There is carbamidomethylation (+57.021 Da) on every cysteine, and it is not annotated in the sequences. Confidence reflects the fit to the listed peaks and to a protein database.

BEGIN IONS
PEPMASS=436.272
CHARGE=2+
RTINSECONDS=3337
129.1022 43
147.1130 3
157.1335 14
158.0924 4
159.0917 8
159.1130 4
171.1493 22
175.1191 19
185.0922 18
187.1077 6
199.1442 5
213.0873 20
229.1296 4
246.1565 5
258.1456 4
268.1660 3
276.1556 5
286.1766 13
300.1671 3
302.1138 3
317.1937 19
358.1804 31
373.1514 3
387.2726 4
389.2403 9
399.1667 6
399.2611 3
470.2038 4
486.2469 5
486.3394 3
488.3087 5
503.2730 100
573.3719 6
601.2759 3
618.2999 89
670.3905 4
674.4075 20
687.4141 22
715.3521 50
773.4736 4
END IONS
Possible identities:
1. AINSVVLR 0.90
Theoretical neutral mass: 870.5287 Da
Share of listed intensity explained: 13%
Protein match: L-asparagine permease 2 (ansP2, P9WQM7)
Measured neutral mass: 870.529 Da
Residues whose order the peaks leave open: A1-I2, V6-L7
What each peak is: 157.1335 -> a2 | 158.0924 -> y1-NH3 | 175.1191 -> y1 | 387.2726 -> y3 | 486.3394 -> y4 | 573.3719 -> y5 | 670.3905 -> y6-NH3 | 687.4141 -> y6
Probably mixed in: GVPDWAAR, charge 2, m/z 436.22; its peaks: 246.1565 -> y2 | 317.1937 -> y3 | 503.2730 -> y4 | 618.2999 -> y5 | 715.3521 -> y6

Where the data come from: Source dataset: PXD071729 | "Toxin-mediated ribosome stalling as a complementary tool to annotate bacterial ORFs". Biological source: Mycobacterium tuberculosis H37Rv. Protease used: trypsin. The mass spectrometer was Orbitrap Eclipse.